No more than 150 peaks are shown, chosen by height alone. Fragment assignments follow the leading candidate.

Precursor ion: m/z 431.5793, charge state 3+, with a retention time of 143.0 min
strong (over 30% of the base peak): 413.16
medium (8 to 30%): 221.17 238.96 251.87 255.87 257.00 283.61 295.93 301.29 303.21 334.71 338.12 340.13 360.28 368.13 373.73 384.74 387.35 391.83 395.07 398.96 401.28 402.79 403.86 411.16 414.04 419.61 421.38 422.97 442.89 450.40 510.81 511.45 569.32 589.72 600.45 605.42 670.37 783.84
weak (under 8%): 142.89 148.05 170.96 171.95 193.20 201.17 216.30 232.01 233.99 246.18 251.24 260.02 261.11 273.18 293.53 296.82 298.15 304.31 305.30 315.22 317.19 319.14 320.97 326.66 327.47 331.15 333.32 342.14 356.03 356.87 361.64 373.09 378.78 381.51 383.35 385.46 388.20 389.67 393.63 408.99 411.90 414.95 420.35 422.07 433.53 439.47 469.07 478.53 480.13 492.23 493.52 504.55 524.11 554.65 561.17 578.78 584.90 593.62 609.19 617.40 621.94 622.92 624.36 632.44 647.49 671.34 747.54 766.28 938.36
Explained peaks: no ion series assigned
Candidate: no peptide assigned
Measured neutral mass: 1291.716 Da

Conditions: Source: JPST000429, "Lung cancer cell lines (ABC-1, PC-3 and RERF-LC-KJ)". Sampled organism(s): Homo sapiens. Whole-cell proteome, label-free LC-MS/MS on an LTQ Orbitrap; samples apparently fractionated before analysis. Conditions of this sample: strain: RERF-LC-KJ; material: cells; health: lung adenocarcinoma. Digest: trypsin. For these measurements the instrument was LTQ Orbitrap and fragmentation was done by CID. Fragment m/z values are accurate only to about 0.5.